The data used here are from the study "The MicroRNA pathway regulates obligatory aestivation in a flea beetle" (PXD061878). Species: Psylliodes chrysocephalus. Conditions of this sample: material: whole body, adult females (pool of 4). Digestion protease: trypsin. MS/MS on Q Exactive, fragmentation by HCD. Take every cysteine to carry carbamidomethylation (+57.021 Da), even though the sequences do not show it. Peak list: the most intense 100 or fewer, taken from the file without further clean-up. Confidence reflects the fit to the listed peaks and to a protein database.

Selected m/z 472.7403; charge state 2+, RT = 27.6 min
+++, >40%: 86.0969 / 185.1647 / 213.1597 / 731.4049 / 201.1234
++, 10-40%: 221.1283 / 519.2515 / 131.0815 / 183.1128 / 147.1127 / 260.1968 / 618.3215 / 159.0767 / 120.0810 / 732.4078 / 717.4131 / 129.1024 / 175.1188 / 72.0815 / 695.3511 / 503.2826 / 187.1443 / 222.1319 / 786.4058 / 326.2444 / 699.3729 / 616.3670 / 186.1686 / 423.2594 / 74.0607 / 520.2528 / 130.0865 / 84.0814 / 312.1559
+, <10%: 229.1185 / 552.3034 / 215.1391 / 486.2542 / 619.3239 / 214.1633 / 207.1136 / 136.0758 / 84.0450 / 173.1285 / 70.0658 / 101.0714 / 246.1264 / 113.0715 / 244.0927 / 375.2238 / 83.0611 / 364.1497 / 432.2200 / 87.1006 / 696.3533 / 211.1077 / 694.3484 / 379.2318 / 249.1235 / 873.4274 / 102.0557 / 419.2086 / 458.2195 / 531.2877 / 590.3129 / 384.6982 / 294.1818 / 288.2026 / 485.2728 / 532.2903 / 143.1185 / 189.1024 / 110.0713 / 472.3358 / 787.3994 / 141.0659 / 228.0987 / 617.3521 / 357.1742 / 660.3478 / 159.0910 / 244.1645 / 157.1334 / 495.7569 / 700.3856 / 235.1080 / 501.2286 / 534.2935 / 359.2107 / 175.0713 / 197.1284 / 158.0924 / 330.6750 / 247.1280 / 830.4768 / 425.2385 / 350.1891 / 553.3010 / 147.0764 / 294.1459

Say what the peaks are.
[(84.0450, "immonium E-18"), (84.0814, "immonium K-17"), (86.0969, "immonium L/I"), (87.1006, "immonium L/I iso1"), (102.0557, "immonium E"), (120.0810, "immonium F"), (129.1024, "y1-18"), (130.0865, "y1-17"), (131.0815, "a2"), (136.0758, "immonium Y"), (141.0659, "b2-18"), (147.1127, "y1"), (159.0767, "b2"), (228.0987, "b3-18"), (260.1968, "y2"), (350.1891, "y5^2"), (364.1497, "int. SFE"), (384.6982, "y6-18^2"), (423.2594, "y3"), (534.2935, "y4-18"), (552.3034, "y4"), (699.3729, "y5"), (786.4058, "y6"), (873.4274, "y7")]

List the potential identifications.
ASSFEYLK (confidence 99%)

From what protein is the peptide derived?
ADF-H domain-containing protein (PSYICH_LOCUS6932, A0A9P0CVM0), residues 108 to 115.

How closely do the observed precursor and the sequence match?
The m/z should be 472.7398 in theory, so the error is +1.0 ppm.

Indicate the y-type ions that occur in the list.
y1, y2, y3, y4, y5, y6 and y7.